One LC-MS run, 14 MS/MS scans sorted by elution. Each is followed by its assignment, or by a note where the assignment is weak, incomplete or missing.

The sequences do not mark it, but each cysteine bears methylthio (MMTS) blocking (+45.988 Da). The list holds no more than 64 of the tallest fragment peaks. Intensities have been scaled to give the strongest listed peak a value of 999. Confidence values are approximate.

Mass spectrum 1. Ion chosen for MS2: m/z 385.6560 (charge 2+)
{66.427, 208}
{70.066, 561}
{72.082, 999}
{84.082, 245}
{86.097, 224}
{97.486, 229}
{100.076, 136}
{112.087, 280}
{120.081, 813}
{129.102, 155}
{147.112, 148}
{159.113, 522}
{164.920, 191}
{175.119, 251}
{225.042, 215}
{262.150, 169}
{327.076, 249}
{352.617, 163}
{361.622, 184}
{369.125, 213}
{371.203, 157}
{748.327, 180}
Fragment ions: no ion series assigned
Leading candidate: no peptide assigned

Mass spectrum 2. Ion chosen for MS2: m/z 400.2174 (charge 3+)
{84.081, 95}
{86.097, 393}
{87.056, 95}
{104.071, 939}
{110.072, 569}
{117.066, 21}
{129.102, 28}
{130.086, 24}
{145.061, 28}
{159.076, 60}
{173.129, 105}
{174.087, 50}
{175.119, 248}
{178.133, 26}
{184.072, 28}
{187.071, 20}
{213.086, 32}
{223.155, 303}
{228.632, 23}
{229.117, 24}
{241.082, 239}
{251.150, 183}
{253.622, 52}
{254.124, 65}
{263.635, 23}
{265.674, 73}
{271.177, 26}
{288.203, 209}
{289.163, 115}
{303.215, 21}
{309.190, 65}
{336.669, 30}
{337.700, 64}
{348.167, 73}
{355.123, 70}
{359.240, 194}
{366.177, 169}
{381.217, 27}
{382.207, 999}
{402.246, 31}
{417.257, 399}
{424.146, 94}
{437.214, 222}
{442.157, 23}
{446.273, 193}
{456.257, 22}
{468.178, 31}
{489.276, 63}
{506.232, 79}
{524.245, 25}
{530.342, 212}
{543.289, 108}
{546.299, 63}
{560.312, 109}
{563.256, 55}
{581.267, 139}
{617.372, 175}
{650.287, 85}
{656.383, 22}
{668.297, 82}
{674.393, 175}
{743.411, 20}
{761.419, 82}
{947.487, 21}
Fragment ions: no ion series assigned
Leading candidate: unassigned

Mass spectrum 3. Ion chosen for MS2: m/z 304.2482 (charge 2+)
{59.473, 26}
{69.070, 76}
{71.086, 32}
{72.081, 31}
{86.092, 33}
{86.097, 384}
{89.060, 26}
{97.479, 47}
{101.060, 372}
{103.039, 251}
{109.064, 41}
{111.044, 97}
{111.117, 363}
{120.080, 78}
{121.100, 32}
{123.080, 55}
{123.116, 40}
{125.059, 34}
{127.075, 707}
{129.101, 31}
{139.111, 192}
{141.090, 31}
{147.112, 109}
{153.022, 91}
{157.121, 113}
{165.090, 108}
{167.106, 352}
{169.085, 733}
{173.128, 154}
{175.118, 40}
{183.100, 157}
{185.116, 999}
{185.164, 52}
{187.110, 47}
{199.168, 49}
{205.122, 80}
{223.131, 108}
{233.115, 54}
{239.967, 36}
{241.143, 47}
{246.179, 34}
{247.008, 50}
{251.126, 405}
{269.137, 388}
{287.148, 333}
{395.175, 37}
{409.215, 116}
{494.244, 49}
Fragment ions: no ion series assigned
Leading candidate: unidentified

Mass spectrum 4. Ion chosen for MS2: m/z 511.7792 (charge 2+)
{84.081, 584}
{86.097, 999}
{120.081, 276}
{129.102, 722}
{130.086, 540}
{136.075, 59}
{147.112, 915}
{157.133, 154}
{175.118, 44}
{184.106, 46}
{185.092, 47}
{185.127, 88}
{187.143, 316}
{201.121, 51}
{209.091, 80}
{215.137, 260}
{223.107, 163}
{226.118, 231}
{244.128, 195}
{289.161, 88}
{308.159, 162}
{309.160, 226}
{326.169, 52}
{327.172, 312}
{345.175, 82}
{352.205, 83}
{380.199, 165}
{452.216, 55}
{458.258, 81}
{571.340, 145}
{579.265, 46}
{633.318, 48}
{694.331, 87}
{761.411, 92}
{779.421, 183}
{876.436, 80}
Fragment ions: no ion series assigned
Leading candidate: no confident match

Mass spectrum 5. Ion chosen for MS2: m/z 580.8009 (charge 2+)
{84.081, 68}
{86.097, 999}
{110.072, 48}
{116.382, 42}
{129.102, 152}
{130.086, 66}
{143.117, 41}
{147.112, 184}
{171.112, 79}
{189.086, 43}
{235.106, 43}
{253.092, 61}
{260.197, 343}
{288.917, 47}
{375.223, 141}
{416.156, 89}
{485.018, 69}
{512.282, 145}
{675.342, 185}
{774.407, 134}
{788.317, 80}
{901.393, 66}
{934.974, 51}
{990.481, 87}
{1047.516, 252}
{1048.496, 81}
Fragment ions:
* 84.08 = imm. K-NH3
* 86.10 = imm. L/I
* 129.10 = y(1)-H2O
* 130.09 = y(1)-NH3
* 147.11 = y(1)
* 260.20 = y(2)
* 375.22 = y(3)
* 416.16 = WND internal
* 675.34 = y(5)
* 901.39 = b(7)
Leading candidate: EDKIWNDLK
Est. probability: 85%
Stretches of unproven order: E1-I4, W5-N6

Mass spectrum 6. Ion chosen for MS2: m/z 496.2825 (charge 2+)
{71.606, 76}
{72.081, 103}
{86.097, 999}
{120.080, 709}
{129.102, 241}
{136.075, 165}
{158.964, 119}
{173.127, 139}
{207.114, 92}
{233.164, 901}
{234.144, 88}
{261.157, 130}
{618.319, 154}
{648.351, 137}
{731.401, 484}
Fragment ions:
* 72.08 = imm. V
* 86.10 = imm. L/I
* 120.08 = imm. F
* 129.10 = y(1)-H2O
* 233.16 = a(2)
* 261.16 = b(2)
* 731.40 = b(6)
Leading candidate: FLVENKNK
Est. probability: 35%

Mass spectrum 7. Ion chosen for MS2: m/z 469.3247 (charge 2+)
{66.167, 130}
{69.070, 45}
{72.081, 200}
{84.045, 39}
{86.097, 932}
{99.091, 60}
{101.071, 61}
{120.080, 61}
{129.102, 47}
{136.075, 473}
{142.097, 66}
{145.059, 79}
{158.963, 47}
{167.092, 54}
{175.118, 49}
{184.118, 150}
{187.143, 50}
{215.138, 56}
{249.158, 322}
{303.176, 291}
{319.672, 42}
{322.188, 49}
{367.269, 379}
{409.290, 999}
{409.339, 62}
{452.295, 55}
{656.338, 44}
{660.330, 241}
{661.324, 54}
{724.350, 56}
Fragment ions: no ion series assigned
Leading candidate: none found

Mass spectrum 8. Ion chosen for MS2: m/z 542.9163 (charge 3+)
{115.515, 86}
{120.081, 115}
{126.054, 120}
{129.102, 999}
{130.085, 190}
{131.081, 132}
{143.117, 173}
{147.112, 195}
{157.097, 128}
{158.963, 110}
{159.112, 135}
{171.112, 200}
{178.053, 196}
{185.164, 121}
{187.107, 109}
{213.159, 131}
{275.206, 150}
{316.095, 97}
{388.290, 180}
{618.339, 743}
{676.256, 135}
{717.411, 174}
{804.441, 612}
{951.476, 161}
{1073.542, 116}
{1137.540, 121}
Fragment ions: no ion series assigned
Leading candidate: no peptide assigned

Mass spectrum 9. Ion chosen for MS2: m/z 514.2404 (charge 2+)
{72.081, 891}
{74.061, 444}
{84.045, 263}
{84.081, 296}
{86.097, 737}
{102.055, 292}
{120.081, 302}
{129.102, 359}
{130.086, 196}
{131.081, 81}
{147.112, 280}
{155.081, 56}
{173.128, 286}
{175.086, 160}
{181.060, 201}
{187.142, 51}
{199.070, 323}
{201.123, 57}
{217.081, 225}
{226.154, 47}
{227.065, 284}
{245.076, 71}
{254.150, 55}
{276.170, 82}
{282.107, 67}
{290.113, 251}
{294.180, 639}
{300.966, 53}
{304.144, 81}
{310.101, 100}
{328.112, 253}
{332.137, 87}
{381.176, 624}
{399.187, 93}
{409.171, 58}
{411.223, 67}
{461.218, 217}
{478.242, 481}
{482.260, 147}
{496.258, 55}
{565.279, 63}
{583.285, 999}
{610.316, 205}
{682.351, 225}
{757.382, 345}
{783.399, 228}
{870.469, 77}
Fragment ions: no ion series assigned
Leading candidate: unassigned
Several fragments fit a peptide of similar m/z: GTLFQATYK, 2+, precursor 514.77. Ions: y(1) 147.11, y(3) 411.22, y(4) 482.26, y(5) 610.32, y(6) 757.38, y(7) 870.47

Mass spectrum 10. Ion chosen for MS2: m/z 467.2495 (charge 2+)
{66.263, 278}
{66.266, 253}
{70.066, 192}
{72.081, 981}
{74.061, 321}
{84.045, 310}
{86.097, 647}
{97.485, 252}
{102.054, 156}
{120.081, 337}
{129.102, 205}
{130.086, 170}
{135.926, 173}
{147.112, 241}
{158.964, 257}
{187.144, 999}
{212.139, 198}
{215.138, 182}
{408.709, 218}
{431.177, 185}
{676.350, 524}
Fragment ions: no ion series assigned
Leading candidate: unidentified

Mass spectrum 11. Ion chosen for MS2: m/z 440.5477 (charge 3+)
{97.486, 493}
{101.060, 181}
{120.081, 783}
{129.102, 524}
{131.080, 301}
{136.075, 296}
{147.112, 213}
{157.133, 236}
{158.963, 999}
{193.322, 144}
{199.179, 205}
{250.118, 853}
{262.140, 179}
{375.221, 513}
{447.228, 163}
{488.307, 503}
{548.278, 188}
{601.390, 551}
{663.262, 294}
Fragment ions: no ion series assigned
Leading candidate: unassigned

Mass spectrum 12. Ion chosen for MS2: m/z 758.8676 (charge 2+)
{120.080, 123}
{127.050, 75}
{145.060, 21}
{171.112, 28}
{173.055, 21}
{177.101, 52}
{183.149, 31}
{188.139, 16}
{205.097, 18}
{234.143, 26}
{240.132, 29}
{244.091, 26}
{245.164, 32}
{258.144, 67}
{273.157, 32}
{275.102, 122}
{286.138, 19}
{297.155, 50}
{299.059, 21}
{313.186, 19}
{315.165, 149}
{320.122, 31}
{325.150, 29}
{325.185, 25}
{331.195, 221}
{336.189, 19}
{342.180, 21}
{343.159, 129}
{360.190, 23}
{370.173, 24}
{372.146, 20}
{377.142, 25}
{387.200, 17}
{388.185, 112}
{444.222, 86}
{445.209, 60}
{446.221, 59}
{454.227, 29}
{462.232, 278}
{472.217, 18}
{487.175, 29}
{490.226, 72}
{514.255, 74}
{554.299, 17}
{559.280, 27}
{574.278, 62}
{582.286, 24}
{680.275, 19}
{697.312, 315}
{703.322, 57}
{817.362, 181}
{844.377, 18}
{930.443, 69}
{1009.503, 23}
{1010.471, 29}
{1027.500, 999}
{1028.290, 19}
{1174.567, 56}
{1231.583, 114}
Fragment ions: no ion series assigned
Leading candidate: no reliable match

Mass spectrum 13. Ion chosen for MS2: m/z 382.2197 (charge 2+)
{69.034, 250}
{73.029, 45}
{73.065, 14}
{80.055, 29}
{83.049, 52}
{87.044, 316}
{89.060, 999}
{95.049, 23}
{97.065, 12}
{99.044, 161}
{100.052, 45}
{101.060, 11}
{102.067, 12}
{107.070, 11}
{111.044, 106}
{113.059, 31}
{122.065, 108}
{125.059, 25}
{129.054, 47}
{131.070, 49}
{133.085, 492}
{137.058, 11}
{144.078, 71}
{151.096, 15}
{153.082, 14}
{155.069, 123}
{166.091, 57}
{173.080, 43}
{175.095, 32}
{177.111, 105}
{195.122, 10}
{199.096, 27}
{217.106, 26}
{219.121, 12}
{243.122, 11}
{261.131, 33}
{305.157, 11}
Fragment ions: no ion series assigned
Leading candidate: unassigned

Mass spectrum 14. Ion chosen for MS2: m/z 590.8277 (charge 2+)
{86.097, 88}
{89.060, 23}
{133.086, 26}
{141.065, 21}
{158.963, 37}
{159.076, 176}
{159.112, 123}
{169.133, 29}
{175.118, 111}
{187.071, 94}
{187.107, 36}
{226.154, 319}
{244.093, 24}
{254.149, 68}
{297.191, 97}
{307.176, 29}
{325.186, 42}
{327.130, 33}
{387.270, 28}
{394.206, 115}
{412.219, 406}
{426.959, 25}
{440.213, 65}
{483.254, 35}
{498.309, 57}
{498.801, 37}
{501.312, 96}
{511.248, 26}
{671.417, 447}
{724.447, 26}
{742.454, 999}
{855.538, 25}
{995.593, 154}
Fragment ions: no ion series assigned
Leading candidate: unknown

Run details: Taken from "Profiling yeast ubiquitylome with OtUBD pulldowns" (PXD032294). The sample derives from Saccharomyces cerevisiae. Yeast grown in YPD to mid-log phase and lysed by cryogrinding with NEM. Lysate was native or urea-denatured, then pulled down with OtUBD or control resin and eluted with glycine pH 2.5. Proteins were MMTS-alkylated, trypsin-digested and analysed by LC-MS/MS on a Q Exactive. Conditions of this sample: material: whole cell lysate, affinity pulldown eluate; medium: YPD; time: mid-exponential phase. Cleaved with trypsin. Measured on Q Exactive.